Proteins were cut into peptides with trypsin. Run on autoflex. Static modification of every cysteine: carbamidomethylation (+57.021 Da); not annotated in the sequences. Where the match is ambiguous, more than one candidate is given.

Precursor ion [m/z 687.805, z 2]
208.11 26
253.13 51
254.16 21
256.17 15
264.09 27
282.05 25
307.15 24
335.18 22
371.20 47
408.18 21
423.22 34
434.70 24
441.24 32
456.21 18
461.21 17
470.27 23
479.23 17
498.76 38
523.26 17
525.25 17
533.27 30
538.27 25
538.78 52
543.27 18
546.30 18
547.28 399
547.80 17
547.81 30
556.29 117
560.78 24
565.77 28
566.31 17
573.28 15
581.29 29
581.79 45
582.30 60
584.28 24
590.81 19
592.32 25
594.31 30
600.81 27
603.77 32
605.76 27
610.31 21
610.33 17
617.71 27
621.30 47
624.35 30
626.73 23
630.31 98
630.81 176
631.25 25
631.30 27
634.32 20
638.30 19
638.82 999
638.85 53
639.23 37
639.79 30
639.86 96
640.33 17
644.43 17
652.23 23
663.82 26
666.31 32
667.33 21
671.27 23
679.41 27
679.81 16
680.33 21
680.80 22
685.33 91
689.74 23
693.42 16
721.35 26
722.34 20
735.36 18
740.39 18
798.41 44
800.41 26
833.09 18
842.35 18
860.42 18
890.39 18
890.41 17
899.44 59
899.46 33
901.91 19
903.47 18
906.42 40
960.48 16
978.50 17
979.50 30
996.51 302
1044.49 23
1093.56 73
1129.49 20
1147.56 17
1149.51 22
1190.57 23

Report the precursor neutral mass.
The neutral mass is 1373.595 Da, from (m/z − 1.00728) × 2.

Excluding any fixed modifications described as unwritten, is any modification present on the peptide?
Yes: phosphorylation on S2.

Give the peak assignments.
282.05 -> b2 | 371.20 -> y3 | 479.23 -> b5-H3PO4 | 498.76 -> y9(2+) | 538.27 -> y5-H2O | 538.78 -> y10-NH3(2+) | 547.28 -> y10(2+) | 556.29 -> y5 | 565.77 -> b11-H3PO4(2+) | 581.79 -> y11-H3PO4(2+) | 592.32 -> b6-H3PO4 | 605.76 -> b11-H2O(2+) | 638.82 -> prec-H3PO4(2+) | 685.33 -> y6 | 721.35 -> b7-H3PO4 | 798.41 -> y7 | 899.46 -> y8 | 906.42 -> b9-H3PO4 | 978.50 -> y9-H2O | 979.50 -> y9-NH3 | 996.51 -> y9 | 1093.56 -> y10

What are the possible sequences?
NS[Phospho]PPTLEGQHSK [0.99]

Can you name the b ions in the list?
b2.

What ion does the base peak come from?
The signal at m/z 638.82 is annotated prec-H3PO4(2+): the whole peptide after loss of phosphoric acid.